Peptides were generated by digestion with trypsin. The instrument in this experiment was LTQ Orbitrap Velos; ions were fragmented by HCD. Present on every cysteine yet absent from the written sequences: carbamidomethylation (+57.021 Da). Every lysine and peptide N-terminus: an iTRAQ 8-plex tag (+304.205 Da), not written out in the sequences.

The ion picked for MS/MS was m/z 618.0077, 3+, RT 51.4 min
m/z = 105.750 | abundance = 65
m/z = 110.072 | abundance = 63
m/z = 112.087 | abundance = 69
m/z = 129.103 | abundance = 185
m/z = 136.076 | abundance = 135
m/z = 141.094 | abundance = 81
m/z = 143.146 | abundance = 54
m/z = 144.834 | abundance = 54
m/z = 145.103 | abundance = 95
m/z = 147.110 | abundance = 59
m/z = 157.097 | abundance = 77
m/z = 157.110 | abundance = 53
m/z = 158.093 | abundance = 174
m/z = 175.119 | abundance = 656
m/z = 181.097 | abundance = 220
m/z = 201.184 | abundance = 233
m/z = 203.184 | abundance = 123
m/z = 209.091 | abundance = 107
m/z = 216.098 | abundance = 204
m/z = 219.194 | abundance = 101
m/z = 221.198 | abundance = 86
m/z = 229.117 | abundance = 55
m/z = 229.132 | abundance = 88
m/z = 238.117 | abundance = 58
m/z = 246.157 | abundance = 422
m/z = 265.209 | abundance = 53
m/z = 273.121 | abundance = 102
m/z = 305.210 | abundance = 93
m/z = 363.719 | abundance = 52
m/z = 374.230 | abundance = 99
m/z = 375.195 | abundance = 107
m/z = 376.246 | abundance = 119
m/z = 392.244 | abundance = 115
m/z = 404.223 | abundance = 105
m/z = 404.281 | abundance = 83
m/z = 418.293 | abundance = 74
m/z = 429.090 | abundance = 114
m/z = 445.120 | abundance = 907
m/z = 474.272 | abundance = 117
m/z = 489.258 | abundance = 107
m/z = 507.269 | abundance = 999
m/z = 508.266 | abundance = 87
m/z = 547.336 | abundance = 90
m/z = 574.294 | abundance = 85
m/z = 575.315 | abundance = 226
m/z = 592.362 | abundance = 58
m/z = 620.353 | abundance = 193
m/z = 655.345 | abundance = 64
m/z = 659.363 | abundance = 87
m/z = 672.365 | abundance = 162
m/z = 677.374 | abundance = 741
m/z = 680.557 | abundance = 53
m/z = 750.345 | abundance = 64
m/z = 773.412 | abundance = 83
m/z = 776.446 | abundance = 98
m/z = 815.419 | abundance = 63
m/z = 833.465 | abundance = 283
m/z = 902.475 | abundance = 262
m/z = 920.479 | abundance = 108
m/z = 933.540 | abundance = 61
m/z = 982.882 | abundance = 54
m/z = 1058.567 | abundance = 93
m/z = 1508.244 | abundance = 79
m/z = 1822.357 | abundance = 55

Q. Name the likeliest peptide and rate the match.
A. SDLGVGVFTPTVEAR
Confidence: confident

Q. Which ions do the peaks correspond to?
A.
  507.269 b2
  677.374 b4
  175.119 y1
  246.157 y2
  833.465 b6
  902.475 y8-H2O
  575.315 y5
  620.353 b3
  129.103 GV-CO internal
  158.093 y1-NH3
  672.365 y6
  474.272 y4
  392.244 b1
  920.479 y8
  489.258 b2-H2O
  375.195 y3
  776.446 b5
  305.210 intact tag
  1058.567 y10-H2O
  229.132 y2-NH3
  508.266 b2 13C
  659.363 b4-H2O
  773.412 y7
  157.097 GV internal
  112.087 imm R-NH3
  655.345 y6-NH3
  592.362 a3
  229.117 DL internal
  157.110 y1-H2O

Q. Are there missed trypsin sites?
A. Count: 0.

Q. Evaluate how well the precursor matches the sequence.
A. Theoretical m/z = 618.0088, thus error = -1.7 ppm.

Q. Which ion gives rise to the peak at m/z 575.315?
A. m/z 575.315 = y5; the last 5 residues (TVEAR), charge 1+.

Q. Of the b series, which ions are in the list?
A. b1, b2, b3, b4, b5 and b6.